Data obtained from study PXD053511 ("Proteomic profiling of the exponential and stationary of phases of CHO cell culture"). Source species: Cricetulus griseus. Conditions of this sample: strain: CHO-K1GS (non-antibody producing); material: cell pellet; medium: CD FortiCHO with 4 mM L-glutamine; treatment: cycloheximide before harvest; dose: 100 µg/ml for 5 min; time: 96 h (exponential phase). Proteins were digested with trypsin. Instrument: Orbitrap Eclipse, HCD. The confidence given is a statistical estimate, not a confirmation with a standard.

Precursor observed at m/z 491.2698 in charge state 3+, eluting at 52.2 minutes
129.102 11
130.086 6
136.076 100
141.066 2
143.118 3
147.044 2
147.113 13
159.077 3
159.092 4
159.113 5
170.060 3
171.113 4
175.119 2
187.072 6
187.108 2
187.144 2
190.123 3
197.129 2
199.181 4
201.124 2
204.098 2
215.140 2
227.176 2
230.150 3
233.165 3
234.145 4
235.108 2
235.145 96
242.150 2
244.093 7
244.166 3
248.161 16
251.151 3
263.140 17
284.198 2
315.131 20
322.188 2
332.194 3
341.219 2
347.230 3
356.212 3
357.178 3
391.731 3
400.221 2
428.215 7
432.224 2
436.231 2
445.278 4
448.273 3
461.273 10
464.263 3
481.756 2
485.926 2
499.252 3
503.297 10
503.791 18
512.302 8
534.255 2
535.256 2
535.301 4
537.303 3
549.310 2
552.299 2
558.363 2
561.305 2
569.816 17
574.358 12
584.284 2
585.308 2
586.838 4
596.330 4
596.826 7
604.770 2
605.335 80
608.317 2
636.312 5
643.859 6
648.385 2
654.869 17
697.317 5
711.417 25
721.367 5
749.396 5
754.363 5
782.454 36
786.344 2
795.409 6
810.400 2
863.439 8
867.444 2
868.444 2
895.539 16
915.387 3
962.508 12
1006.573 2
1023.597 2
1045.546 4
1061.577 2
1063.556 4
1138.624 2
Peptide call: YVADQLAHLNVTK (almost certain)
Mods: none
Monoisotopic mass: 1470.7831 Da
Precursor mass error: +3.0 ppm
Intensity explained: 77%
Bonds covered: 12 of 12
Fragment ions: y1 at 147.113, y2 at 248.161, y3 at 347.230, y4 at 461.273, y5 at 574.358, y6 at 711.417, y6++ at 356.212, y7 at 782.454, y7++ at 391.731, y8 at 895.539, y8++ at 448.273, y9 at 1023.597, y9++ at 512.302, y10 at 1138.624, y10++ at 569.816, y11++ at 605.335, y12++ at 654.869, b2 at 263.140, y1-H2O at 129.102, y1-NH3 at 130.086, y2-H2O at 230.150, y9-NH3 at 1006.573, y9-H2O++ at 503.297, y9-NH3++ at 503.791, y10-NH3++ at 561.305, y11-H2O++ at 596.330, y11-NH3++ at 596.826, a2 at 235.145, internal-VA-CO at 143.118, internal-AD-CO at 159.077, internal-VA at 171.113, internal-AD at 187.072, internal-VT at 201.124, internal-QL at 242.150, internal-DQ at 244.093, internal-ADQ at 315.131, internal-LAH at 322.188, internal-DQL at 357.178, internal-ADQL at 428.215, internal-AHLN at 436.231, internal-HLNV at 464.263, imm. Y at 136.076
Likely also present: HIFGESDELIGQK (3+), giving b2 at 251.151, y3 at 332.194, y4 at 445.278, y5 at 558.363, b5 at 584.284, b7 at 786.344, b8 at 915.387